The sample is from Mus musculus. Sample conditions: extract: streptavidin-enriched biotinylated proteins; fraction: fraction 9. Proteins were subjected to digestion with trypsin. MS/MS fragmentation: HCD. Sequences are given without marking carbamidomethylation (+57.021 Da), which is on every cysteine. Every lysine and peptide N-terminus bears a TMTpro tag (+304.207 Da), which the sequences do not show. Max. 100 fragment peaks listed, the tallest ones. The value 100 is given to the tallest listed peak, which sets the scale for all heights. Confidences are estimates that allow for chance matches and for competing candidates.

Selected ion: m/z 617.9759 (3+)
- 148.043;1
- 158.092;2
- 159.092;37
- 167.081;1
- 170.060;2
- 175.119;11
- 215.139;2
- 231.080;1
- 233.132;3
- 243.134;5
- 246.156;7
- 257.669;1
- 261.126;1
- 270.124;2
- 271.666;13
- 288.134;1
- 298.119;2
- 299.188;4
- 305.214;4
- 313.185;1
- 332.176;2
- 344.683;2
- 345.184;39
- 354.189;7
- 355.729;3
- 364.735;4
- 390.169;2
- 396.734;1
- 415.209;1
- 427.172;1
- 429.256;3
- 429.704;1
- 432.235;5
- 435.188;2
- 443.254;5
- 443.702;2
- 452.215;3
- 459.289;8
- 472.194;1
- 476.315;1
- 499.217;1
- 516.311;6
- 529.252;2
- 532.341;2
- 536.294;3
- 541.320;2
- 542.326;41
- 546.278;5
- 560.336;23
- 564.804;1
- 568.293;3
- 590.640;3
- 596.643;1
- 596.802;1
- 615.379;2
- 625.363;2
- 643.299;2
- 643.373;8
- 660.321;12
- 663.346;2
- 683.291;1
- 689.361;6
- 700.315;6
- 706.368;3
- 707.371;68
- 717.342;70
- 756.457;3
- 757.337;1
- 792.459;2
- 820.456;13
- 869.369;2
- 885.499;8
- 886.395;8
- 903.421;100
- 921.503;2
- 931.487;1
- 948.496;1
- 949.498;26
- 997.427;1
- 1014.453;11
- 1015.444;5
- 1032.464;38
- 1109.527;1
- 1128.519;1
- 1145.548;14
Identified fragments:
175.119,y1
246.156,y2
432.235,y3
546.278,y4
660.321,y5
717.342,y6
903.421,y7
452.215,y7^2+
1032.464,y8
1145.548,y9
459.289,b2
560.336,b3
707.371,b4
820.456,b5
949.498,b6
158.092,y1-NH3
415.209,y3-NH3
529.252,y4-NH3
643.299,y5-NH3
700.315,y6-NH3
886.395,y7-NH3
443.702,y7-NH3^2+
1014.453,y8-H2O
1015.444,y8-NH3
1128.519,y9-NH3
542.326,b3-H2O
643.373,b4-CH4SO
689.361,b4-H2O
756.457,b5-CH4SO
885.499,b6-CH4SO
931.487,b6-H2O
532.341,a3
792.459,a5
921.503,a6
596.643,parent-CH4SO^3+
215.139,int IE-CO
233.132,int M(ox)I-CO
243.134,int IE
261.126,int M(ox)I
390.169,int M(ox)IE
472.194,int WGNN
159.092,Imm-W
305.214,cleaved tag
Candidates, best first:
1) PGTM(ox)IEWGNNWAR | 99%
Modifications: oxidation on M4; Elemental formula: C76[13C]7H123N21[15N]2O23S; Protein match: Protein NipSnap homolog 1 (Nipsnap1, O55125); Location: 194-206; Protein's organism: Mus musculus; Observed mass: 1850.906 Da; Order taken from the database: P1-G2